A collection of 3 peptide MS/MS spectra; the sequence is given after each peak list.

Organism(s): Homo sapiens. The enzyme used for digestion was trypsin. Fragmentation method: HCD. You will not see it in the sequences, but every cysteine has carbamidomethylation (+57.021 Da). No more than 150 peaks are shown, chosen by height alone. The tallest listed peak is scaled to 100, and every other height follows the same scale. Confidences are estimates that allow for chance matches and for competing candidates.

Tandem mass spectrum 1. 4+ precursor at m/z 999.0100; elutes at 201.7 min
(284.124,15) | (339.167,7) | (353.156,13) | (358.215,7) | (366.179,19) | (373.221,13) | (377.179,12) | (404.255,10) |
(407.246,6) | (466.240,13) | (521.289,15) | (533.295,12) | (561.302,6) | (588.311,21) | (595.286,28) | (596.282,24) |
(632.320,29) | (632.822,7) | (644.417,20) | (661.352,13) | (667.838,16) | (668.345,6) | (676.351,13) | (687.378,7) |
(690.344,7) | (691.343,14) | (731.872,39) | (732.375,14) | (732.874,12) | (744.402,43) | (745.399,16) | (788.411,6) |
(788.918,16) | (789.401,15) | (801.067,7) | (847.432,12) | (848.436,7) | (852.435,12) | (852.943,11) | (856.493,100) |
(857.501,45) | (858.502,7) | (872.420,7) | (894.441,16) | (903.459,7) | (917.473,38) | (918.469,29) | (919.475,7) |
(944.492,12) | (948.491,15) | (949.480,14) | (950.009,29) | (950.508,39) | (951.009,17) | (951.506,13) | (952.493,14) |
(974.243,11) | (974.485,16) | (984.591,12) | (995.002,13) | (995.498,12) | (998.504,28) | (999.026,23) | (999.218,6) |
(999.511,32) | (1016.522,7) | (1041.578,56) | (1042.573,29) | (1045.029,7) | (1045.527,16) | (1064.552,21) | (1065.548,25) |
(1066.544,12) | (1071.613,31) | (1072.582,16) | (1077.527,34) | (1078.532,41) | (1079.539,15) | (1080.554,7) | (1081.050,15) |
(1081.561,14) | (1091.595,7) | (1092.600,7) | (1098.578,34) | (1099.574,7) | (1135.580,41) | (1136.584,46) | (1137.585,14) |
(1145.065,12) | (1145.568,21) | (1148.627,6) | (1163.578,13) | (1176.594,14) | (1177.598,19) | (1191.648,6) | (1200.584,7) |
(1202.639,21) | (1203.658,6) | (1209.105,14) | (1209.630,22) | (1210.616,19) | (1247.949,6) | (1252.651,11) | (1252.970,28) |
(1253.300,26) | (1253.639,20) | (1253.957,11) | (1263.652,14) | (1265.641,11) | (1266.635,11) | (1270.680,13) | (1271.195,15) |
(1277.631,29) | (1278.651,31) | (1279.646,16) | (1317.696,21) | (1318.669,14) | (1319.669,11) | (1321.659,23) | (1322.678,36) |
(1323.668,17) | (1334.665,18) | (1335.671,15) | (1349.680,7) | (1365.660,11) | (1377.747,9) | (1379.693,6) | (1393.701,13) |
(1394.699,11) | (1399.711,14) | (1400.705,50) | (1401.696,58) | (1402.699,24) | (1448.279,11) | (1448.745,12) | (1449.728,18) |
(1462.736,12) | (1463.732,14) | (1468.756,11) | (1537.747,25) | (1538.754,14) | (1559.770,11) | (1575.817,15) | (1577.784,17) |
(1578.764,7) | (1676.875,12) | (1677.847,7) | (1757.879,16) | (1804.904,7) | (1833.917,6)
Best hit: VHEEEIRELQAQLQEQQVQVEMDMSKPDLTAALR selected as M+1, probability 0.90
Elemental formula: C168H279N49O59S2; Protein: Desmin (DES, P17661); Residues the ladder does not order: V1-H2, E4-L9, E15-Q16, L29-R34
Marked peaks:
  366.179 b3
  632.320 b10^2
  632.822 b10^2 M+1
  644.417 y6
  667.838 b11^2
  668.345 b11^2 M+1
  731.872 b12^2
  732.375 b12^2 M+1
  732.874 b12^2 M+2
  788.411 b13^2
  788.918 b13^2 M+1
  789.401 y14^2
  852.435 b14^2
  852.943 b14^2 M+1
  856.493 y8
  857.501 y8 M+1
  858.502 y8 M+2
  894.441 y16-17^2
  952.493 y17^2
  974.485 b24^3
  984.591 y9
  1016.522 y18^2
  1045.029 b17^2
  1045.527 b17^2 M+1
  1071.613 y10
  1078.532 b27^3
  1135.580 b9
  1136.584 b9 M+1
  1137.585 b9 M+2
  1145.065 y20^2
  1145.568 y20^2 M+1
  1200.584 y21-17^2
  1202.639 y11
  1209.105 y21^2
  1209.630 y31^3
  1252.651 y32^3
  1263.652 b10
  1265.641 y22^2
  1317.696 y12
  1334.665 b11
  1335.671 b11 M+1
  1448.745 y13
  1462.736 b12
  1463.732 b12 M+1
  1559.770 y14-18
  1575.817 b13
  1577.784 y14
  1676.875 y15
  1804.904 y16

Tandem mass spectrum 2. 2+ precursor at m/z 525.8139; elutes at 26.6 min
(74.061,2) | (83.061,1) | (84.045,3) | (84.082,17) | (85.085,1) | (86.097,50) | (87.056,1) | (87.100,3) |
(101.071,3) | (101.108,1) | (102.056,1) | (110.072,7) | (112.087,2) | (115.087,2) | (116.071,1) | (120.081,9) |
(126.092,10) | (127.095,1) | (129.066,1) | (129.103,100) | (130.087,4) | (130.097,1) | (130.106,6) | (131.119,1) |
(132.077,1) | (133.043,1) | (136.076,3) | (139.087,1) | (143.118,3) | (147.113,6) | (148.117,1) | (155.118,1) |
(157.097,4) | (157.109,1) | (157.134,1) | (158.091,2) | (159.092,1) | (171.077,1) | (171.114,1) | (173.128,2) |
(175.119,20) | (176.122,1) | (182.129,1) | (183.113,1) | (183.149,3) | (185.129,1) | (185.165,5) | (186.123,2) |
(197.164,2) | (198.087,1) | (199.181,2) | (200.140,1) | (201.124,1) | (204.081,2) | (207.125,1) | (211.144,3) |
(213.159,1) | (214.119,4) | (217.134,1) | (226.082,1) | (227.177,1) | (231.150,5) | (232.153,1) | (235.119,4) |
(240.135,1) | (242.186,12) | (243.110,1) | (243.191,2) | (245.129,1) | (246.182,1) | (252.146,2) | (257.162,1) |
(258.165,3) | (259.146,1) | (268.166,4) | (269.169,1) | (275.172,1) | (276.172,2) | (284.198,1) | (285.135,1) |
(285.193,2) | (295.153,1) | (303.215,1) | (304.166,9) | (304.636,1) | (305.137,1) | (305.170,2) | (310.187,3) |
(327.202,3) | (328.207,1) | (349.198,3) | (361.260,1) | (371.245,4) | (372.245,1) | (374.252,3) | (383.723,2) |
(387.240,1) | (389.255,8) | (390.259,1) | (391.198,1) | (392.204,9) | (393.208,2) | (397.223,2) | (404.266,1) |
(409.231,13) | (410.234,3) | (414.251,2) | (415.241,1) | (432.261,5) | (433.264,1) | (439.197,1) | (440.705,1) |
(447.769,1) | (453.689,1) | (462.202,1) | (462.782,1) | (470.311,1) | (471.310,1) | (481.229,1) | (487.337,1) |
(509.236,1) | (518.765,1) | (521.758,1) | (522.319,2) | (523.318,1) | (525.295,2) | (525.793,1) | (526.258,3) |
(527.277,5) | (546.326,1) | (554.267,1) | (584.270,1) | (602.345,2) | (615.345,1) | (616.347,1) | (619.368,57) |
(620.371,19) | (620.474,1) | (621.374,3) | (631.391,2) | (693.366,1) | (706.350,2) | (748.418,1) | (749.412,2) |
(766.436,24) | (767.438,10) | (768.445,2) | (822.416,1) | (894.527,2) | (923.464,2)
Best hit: [Carbamyl]-IKFPLPHR, probability 0.99
Elemental formula: C50H79N15O10; Protein: Large ribosomal subunit protein eL20 (RPL18A, Q02543); Residues the ladder does not order: P6-H7
Marked peaks:
  84.082 K-17 immonium
  85.085 K-17 immonium M+1
  86.097 L/I immonium
  87.100 L/I immonium M+1
  101.108 K immonium
  110.072 H immonium
  112.087 R-17 immonium
  120.081 F immonium
  129.103 a1
  130.106 a1 M+1
  157.097 b1
  157.109 y1-18
  158.091 y1-17
  175.119 y1
  176.122 y1 M+1
  183.149 internal PL-28
  207.125 internal PH-28
  211.144 internal PL
  217.134 internal FP-28
  235.119 internal PH
  245.129 internal FP
  268.166 b2-17
  269.169 b2-17 M+1
  276.172 internal KF
  285.193 b2
  295.153 y2-17
  310.187 y5^2
  383.723 y6^2
  392.204 y3-17
  393.208 y3-17 M+1
  404.266 a3
  409.231 y3
  410.234 y3 M+1
  414.251 b3-18
  432.261 b3
  433.264 b3 M+1
  447.769 y7^2
  522.319 y4
  523.318 y4 M+1
  602.345 y5-17
  619.368 y5
  620.371 y5 M+1
  621.374 y5 M+2
  749.412 y6-17
  766.436 y6
  767.438 y6 M+1
  768.445 y6 M+2
  894.527 y7

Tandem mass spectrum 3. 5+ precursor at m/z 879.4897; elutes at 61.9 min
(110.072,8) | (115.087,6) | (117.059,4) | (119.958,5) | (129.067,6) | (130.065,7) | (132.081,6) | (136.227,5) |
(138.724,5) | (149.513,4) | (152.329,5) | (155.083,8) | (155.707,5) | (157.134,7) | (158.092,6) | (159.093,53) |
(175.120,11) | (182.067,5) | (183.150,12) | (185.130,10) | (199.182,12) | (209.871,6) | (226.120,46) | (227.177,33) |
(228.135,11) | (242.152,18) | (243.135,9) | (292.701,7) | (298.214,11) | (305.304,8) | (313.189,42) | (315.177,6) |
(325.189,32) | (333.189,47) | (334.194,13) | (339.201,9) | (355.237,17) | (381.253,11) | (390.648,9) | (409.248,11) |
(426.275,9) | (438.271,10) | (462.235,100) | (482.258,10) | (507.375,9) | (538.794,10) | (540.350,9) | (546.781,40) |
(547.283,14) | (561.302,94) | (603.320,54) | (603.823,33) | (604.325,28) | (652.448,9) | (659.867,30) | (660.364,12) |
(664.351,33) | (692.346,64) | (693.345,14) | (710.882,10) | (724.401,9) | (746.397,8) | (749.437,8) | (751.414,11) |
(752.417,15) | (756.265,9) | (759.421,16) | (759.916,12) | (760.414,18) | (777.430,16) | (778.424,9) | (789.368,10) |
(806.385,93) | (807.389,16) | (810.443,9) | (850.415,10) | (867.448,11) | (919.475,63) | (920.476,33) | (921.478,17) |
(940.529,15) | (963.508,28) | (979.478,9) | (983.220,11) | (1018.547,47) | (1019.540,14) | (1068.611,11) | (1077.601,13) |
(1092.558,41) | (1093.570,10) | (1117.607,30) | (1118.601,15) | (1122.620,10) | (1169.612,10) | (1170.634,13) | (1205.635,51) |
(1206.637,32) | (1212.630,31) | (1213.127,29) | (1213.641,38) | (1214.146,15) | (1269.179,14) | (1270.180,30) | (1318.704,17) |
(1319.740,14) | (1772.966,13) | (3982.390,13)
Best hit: IPQVTTHWLEILQALLLSSNQELQHRGAVVVLNMVEASR, probability 0.90
Elemental formula: C195H322N56O57S; Protein: Protein unc-45 homolog A (UNC45A, Q9H3U1); Residues the ladder does not order: I1-Q3, T5-H7, L12-L16, S18-V29, A37-S38
Marked peaks:
  110.072 H immonium
  129.067 internal GA
  157.134 internal AL-28
  158.092 y1-17
  159.093 W immonium
  175.120 y1
  183.150 a2
  185.130 internal AL
  199.182 internal IL-28
  226.120 internal PQ
  227.177 internal IL
  228.135 internal QV
  242.152 internal LQ
  243.135 internal LE
  298.214 internal ALL
  313.189 internal LQA
  315.177 y3-18
  325.189 internal PQV
  333.189 y3
  334.194 y3 M+1
  339.201 b3
  355.237 internal ILQ
  426.275 internal ILQA
  438.271 b4
  462.235 y4
  482.258 b8^2
  538.794 b9^2
  561.302 y5
  603.320 b10^2
  603.823 b10^2 M+1
  604.325 b10^2 M+2
  659.867 b11^2
  660.364 b11^2 M+1
  664.351 y13-17^2
  692.346 y6
  693.345 y6 M+1
  749.437 a7
  759.421 b7-18
  760.414 b7-17
  777.430 b7
  789.368 y7-17
  806.385 y7
  807.389 y7 M+1
  810.443 y15-18^2
  919.475 y8
  920.476 y8 M+1
  921.478 y8 M+2
  963.508 b8
  1018.547 y9
  1117.607 y10
  1118.601 y10 M+1
  1205.635 b10
  1206.637 b10 M+1
  1212.630 y22^2
  1213.127 y22^2 M+1
  1269.179 y23^2
  1318.704 b11